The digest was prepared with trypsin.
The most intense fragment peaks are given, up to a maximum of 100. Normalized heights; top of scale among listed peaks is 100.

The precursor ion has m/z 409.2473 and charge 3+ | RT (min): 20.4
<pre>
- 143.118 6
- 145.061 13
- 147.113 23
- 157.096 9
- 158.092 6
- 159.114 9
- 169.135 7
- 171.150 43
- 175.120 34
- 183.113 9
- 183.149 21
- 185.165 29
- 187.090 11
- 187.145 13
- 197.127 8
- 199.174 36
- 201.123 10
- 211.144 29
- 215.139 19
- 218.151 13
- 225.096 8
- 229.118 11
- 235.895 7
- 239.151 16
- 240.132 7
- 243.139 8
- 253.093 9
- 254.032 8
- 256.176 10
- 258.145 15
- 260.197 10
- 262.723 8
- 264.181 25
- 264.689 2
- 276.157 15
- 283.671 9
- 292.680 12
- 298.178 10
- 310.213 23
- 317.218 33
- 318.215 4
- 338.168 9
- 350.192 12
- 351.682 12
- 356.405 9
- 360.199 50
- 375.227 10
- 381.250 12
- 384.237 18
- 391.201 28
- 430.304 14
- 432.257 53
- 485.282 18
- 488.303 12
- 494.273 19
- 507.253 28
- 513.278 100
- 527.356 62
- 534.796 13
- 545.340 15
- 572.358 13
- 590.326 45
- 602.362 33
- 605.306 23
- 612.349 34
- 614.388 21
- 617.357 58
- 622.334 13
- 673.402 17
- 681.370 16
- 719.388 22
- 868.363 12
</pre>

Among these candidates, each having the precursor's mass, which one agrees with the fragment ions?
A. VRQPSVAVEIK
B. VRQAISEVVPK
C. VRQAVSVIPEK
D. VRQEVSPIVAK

Option D.

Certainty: high
Labelled peaks:
  147.113 y1
  218.151 y2
  317.218 y3
  159.114 y3^2
  430.304 y4
  527.356 y5
  264.181 y5^2
  614.388 y6
  256.176 b2
  384.237 b3
  513.278 b4
  612.349 b5
  350.192 b6^2
  201.123 y2-NH3
  239.151 b2-NH3
  681.370 b6-H2O
  485.282 a4
  298.178 int(SPI)
  310.213 int(PIV)
  381.250 int(PIVA)